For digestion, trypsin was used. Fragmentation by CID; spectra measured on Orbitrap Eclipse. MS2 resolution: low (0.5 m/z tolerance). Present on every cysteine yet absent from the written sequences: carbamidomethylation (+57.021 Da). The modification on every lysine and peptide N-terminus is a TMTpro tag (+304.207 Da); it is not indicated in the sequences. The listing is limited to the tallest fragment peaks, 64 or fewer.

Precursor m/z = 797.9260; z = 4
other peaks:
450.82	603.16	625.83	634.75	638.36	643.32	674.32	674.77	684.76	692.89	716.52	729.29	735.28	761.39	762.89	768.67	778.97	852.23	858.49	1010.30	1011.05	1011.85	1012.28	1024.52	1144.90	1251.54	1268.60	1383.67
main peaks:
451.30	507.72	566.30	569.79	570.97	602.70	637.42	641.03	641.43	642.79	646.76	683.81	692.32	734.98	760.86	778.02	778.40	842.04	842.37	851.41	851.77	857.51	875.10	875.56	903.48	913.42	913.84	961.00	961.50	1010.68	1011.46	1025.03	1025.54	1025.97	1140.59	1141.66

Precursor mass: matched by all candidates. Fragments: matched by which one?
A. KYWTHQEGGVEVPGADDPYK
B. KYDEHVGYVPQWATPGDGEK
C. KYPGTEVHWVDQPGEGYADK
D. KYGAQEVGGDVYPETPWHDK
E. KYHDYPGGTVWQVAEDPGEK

C

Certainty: near certain, 99%
Explained peaks: 450.82 -> b2^2, 451.30 -> y1, 566.30 -> y2, 570.97 -> y8^2, 602.70 -> y13^3 or b10^3, 634.75 -> y9^2, 637.42 -> y3, 638.36 -> y3 M+1, 641.03 -> b11^3, 642.79 -> b6^2, 692.32 -> y10^2 or b7^2, 760.86 -> b8^2, 778.40 -> b15^3, 851.41 -> b17^3, 857.51 -> y5, 858.49 -> y5 M+1, 875.10 -> b18^3, 903.48 -> y13^2 or b10^2, 961.00 -> b11^2, 1025.03 -> b12^2, 1140.59 -> y8, 1141.66 -> y8 M+1, 1251.54 -> y9-NH3, 1268.60 -> y9, 1383.67 -> y10